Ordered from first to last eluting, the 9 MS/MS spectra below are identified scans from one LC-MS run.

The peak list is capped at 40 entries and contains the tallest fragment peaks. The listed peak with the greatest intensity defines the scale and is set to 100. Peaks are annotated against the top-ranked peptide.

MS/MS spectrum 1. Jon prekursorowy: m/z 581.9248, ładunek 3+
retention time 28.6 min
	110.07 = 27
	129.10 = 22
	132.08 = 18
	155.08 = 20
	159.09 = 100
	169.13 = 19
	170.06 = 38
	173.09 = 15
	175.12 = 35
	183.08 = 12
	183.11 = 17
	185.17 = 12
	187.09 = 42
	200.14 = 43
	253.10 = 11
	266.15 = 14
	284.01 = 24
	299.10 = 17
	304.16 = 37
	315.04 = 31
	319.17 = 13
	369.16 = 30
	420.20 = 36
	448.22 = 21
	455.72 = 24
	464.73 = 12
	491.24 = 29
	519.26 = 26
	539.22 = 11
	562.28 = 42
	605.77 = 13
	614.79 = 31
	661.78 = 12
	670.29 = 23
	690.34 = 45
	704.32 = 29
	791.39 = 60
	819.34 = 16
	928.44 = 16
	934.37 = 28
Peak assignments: 175.12 -> y1 | 420.20 -> y4 | 491.24 -> y5 | 562.28 -> y6 | 690.34 -> y7 | 791.39 -> y8 | 928.44 -> y9 | 464.73 -> y9²⁺ | 614.79 -> y12²⁺ | 455.72 -> y9-H2O²⁺ | 605.77 -> y12-H2O²⁺ | 670.29 -> y13-H2O²⁺ | 183.08 -> b2-H2O | 369.16 -> b3-H2O | 173.09 -> a2 | 253.10 -> internal-DH | 110.07 -> imm(H) | 159.09 -> imm(W)
Sequence: EAWEANDHTQAAGGMR - very strong, 99%

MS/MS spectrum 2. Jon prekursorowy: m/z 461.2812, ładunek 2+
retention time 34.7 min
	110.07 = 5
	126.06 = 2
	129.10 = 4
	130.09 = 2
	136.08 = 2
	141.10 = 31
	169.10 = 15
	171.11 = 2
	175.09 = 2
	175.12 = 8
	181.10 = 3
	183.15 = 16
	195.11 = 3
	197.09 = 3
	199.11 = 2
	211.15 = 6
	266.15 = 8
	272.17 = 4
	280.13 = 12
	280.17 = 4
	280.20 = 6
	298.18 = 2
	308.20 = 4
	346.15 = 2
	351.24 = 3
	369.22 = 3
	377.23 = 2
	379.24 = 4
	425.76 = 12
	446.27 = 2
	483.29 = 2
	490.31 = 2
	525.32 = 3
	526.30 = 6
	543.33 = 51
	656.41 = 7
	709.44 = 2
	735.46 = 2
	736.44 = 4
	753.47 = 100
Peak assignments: 175.12 -> y1 | 446.27 -> y4 | 543.33 -> y5 | 272.17 -> y5²⁺ | 656.41 -> y6 | 753.47 -> y7 | 377.23 -> y7²⁺ | 425.76 -> y8²⁺ | 169.10 -> b2 | 266.15 -> b3 | 379.24 -> b4 | 525.32 -> y5-H2O | 526.30 -> y5-NH3 | 735.46 -> y7-H2O | 736.44 -> y7-NH3 | 141.10 -> a2 | 351.24 -> a4 | 171.11 -> internal-VA | 181.10 -> internal-PT-H2O | 183.15 -> internal-PL-CO | 195.11 -> internal-PP | 199.11 -> internal-PT | 211.15 -> internal-PL | 280.17 -> internal-PTV-H2O | 298.18 -> internal-PTV | 308.20 -> internal-PPL | 369.22 -> internal-PTVA
Sequence: APPLPTVAR - very strong, 99%

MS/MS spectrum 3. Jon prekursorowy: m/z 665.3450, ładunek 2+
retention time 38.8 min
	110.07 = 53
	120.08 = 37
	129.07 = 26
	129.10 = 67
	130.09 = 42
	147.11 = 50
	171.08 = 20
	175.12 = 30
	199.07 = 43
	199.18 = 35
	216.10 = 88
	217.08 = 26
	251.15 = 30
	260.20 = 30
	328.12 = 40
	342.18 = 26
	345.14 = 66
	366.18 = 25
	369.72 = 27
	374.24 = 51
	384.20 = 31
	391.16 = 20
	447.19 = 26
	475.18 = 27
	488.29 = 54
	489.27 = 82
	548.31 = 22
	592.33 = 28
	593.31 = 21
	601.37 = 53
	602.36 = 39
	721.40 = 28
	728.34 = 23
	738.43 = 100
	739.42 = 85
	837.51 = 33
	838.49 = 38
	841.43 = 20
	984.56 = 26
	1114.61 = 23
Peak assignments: 147.11 -> y1 | 260.20 -> y2 | 374.24 -> y3 | 489.27 -> y4 | 602.36 -> y5 | 739.42 -> y6 | 838.49 -> y7 | 1114.61 -> y9 | 216.10 -> b2 | 345.14 -> b3 | 728.34 -> b6 | 841.43 -> b7 | 129.10 -> y1-H2O | 130.09 -> y1-NH3 | 199.07 -> b2-NH3 | 328.12 -> b3-NH3 | 475.18 -> b4-NH3 | 251.15 -> internal-HI | 366.18 -> internal-HIN[Deamidated] | 391.16 -> internal-NEF | 110.07 -> imm(H) | 120.08 -> imm(F)
Sequence: TNEFVHIN[Deamidated]NLK - strong, 90%

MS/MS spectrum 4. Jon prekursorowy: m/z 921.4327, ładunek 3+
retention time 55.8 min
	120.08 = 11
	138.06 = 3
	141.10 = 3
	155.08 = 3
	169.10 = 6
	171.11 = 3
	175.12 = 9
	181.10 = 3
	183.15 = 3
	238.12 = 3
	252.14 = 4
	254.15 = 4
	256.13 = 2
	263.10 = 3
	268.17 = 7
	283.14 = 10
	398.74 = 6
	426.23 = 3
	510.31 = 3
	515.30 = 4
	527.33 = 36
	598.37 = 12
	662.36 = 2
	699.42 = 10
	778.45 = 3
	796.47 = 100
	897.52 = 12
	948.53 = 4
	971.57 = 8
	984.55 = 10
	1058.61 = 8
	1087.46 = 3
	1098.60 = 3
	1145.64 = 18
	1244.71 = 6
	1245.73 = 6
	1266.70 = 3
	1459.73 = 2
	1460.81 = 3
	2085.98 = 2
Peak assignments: 175.12 -> y1 | 527.33 -> y5 | 598.37 -> y6 | 699.42 -> y7 | 796.47 -> y8 | 398.74 -> y8²⁺ | 897.52 -> y9 | 984.55 -> y10 | 1098.60 -> y11 | 1266.70 -> y13 | 510.31 -> y5-NH3 | 778.45 -> y8-H2O | 1087.46 -> b11-H2O | 141.10 -> internal-PA-CO | 155.08 -> internal-PG | 169.10 -> internal-PA | 171.11 -> internal-AV | 254.15 -> internal-PGV | 263.10 -> internal-FD | 283.14 -> internal-PAN | 120.08 -> imm(F)
Sequence: GDSEGAMWTAVFDEPANSTPTAPGVVR - strong, 90%

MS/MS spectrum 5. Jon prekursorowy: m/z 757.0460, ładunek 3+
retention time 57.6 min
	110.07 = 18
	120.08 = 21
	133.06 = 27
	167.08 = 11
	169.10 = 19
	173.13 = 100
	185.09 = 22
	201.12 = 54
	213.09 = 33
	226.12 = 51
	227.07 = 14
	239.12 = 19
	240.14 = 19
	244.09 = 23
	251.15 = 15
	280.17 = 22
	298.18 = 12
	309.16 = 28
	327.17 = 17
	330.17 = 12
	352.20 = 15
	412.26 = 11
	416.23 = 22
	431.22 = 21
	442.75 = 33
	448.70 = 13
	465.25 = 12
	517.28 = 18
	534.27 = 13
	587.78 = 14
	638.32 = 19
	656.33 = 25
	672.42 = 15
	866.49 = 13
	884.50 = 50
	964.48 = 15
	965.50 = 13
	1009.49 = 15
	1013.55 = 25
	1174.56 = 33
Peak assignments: 416.23 -> y3 | 517.28 -> y4 | 1174.56 -> y10 | 587.78 -> y10²⁺ | 201.12 -> b2 | 330.17 -> b3 | 431.22 -> b4 | 656.33 -> b6 | 638.32 -> b6-H2O | 964.48 -> b10-H2O | 173.13 -> a2 | 240.14 -> internal-PAA | 280.17 -> internal-SLP-H2O | 298.18 -> internal-SLP | 309.16 -> internal-TPQ-H2O | 327.17 -> internal-TPQ | 352.20 -> internal-THL | 465.25 -> internal-PQPAA | 110.07 -> imm(H) | 120.08 -> imm(F)
Sequence: SLETPQPAASLPDNTMVTHLF - strong, 90%

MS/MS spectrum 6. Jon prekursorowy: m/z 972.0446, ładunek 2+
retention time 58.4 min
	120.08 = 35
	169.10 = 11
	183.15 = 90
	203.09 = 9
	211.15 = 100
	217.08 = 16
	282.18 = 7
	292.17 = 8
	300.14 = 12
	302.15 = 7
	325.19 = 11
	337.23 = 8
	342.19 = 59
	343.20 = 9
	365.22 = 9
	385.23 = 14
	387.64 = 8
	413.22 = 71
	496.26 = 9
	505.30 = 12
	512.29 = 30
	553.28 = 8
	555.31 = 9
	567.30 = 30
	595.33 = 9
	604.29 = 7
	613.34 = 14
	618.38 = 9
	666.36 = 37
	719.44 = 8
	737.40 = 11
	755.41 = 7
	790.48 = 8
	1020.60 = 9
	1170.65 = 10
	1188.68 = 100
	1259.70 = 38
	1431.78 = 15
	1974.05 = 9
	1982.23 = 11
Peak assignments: 505.30 -> y5 | 618.38 -> y6 | 719.44 -> y7 | 790.48 -> y8 | 1020.60 -> y10 | 1188.68 -> y12 | 1259.70 -> y13 | 1431.78 -> y15 | 211.15 -> b2 | 342.19 -> b3 | 413.22 -> b4 | 512.29 -> b5 | 613.34 -> b6 | 755.41 -> b8 | 1170.65 -> y12-H2O | 595.33 -> b6-H2O | 666.36 -> b7-H2O | 737.40 -> b8-H2O | 183.15 -> a2 | 385.23 -> a4 | 169.10 -> internal-AP | 203.09 -> internal-MA | 300.14 -> internal-PAM | 302.15 -> internal-MAV | 343.20 -> internal-AVTA
Sequence: PIMAVTAAPAMVATLGTVTK - very strong, 99%

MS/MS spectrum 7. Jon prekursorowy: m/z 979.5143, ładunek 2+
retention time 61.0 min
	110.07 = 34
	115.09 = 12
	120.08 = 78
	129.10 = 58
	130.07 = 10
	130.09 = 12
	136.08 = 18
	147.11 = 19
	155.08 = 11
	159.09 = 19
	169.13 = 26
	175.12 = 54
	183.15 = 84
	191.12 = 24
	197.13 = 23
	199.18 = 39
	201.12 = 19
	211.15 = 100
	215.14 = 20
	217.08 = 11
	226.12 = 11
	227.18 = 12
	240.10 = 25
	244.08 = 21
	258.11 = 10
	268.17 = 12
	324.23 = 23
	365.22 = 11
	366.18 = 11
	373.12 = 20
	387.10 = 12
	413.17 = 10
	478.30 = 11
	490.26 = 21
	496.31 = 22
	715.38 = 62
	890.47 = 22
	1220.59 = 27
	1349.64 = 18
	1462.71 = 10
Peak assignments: 147.11 -> y1 | 890.47 -> y7 | 1220.59 -> y10 | 1349.64 -> y11 | 1462.71 -> y12 | 211.15 -> b2 | 324.23 -> b3 | 496.31 -> b5 | 129.10 -> y1-H2O | 130.09 -> y1-NH3 | 478.30 -> b5-H2O | 183.15 -> a2
Sequence: PLLTALESQDC[Carbamidomethyl]VEQ[Deamidated]LLK - strong, 85%

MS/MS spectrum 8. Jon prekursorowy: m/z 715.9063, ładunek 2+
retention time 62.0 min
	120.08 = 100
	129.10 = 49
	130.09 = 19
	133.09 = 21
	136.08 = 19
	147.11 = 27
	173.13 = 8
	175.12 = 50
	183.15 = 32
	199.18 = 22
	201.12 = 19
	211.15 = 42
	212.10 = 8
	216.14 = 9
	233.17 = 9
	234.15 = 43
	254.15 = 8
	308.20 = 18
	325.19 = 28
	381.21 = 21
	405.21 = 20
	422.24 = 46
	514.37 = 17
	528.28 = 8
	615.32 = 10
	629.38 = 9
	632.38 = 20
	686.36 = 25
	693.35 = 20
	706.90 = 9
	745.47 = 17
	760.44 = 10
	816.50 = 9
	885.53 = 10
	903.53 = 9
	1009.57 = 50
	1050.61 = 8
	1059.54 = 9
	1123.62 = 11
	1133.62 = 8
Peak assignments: 147.11 -> y1 | 234.15 -> y2 | 381.21 -> y3 | 528.28 -> y4 | 615.32 -> y5 | 686.36 -> y6 | 1009.57 -> y9 | 1123.62 -> y10 | 308.20 -> b3 | 422.24 -> b4 | 632.38 -> b6 | 745.47 -> b7 | 816.50 -> b8 | 903.53 -> b9 | 1050.61 -> b10 | 129.10 -> y1-H2O | 130.09 -> y1-NH3 | 216.14 -> y2-H2O | 405.21 -> b4-NH3 | 885.53 -> b9-H2O | 706.90 -> p-H2O²⁺ | 183.15 -> internal-PL-CO | 211.15 -> internal-PL | 212.10 -> internal-NP | 325.19 -> internal-PLN | 120.08 -> imm(F)
Sequence: PPLNPLLASFFSK - very strong, 99%

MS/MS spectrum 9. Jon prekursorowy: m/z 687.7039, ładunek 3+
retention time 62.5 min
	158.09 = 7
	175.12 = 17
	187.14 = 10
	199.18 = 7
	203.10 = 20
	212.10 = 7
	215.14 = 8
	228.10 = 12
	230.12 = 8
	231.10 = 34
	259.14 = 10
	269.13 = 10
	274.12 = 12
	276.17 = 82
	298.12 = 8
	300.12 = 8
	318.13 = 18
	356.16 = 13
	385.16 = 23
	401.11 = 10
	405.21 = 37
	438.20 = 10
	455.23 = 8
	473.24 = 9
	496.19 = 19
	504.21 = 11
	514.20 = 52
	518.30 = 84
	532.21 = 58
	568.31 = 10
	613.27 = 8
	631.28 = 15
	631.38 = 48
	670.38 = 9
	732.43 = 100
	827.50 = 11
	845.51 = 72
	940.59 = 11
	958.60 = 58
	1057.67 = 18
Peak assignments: 175.12 -> y1 | 276.17 -> y2 | 405.21 -> y3 | 518.30 -> y4 | 631.38 -> y5 | 732.43 -> y6 | 845.51 -> y7 | 958.60 -> y8 | 1057.67 -> y9 | 532.21 -> b4 | 631.28 -> b5 | 158.09 -> y1-NH3 | 259.14 -> y2-NH3 | 827.50 -> y7-H2O | 940.59 -> y8-H2O | 401.11 -> b3-H2O | 514.20 -> b4-H2O | 613.27 -> b5-H2O | 231.10 -> a2 | 504.21 -> a4 | 187.14 -> internal-LT-CO | 212.10 -> internal-TQ-H2O | 215.14 -> internal-LT | 230.12 -> internal-TQ | 274.12 -> internal-C[Carbamidomethyl]L
Sequence: [Acetyl]-ESC[Carbamidomethyl]LVSGTQVLLTLLETR - very strong, 99%

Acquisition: Sample origin: Homo sapiens. The technique used to fragment the peptides was HCD.